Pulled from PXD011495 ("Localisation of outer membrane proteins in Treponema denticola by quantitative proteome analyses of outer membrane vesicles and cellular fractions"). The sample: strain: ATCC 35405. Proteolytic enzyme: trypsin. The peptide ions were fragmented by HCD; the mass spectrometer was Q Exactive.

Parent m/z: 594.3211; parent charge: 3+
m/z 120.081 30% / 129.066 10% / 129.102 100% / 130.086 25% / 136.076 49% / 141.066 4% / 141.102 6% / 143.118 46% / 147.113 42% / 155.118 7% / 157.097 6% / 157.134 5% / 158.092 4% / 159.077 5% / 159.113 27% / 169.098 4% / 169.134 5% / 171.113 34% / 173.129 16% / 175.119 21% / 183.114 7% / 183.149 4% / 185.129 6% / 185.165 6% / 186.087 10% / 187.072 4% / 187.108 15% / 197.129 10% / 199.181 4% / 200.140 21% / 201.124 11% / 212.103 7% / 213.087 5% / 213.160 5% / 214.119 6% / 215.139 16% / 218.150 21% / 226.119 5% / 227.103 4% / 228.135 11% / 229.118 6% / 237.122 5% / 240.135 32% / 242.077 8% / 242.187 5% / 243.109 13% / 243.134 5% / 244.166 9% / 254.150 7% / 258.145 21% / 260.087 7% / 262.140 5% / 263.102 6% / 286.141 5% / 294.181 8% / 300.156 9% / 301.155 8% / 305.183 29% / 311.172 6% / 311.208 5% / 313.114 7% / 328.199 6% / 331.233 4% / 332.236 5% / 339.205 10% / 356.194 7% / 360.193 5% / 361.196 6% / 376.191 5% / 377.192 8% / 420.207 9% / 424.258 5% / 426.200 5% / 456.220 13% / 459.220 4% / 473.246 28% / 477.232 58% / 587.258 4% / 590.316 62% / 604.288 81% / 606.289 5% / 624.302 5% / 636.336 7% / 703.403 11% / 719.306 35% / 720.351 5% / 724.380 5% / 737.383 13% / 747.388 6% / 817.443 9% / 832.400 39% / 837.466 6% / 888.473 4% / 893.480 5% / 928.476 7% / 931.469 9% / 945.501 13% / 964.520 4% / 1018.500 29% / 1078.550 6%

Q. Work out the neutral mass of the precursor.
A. 1779.941 Da, obtained as 3 × (m/z − 1.00728).

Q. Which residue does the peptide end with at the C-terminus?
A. The residue is lysine (K).

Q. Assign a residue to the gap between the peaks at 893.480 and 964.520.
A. The residue mass of alanine (A) is 71.037, which matches the gap of 71.040.

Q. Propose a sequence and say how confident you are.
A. IKGSSYTVGANILGDSAK - almost certain, 99%

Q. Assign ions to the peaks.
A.
y1	147.113
y2	218.150
y3	305.183
y4	420.207
y5	477.232
y6	590.316
y7	703.403
y8	817.443
y9	888.473
y10	945.501
b2	242.187
b6	636.336
b7	737.383
b9	893.480
b10	964.520
b11	1078.550
y1-H2O	129.102
y1-NH3	130.086
y2-H2O	200.140
y2-NH3	201.124
y5-H2O	459.220
y10-NH3	928.476
b3-H2O(2+)	141.102
b5-H2O(2+)	228.135
b7-NH3	720.351
b7-H2O(2+)	360.193
int(TVG-H2O)	240.135
int(GDS-H2O)	242.077
int(GAN)	243.109
int(TVG)	258.145
int(GDS)	260.087
int(LGD)	286.141
int(GANI)	356.194
imm. Y	136.076

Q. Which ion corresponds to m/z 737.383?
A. The annotation at m/z 737.383 is b7, which stands for the first 7 residues (IKGSSYT), charge 1+.

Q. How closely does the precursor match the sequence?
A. Calculation gives m/z 594.3195, hence an error of +2.7 ppm.

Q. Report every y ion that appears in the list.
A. y1, y2, y3, y4, y5, y6, y7, y8, y9 and y10.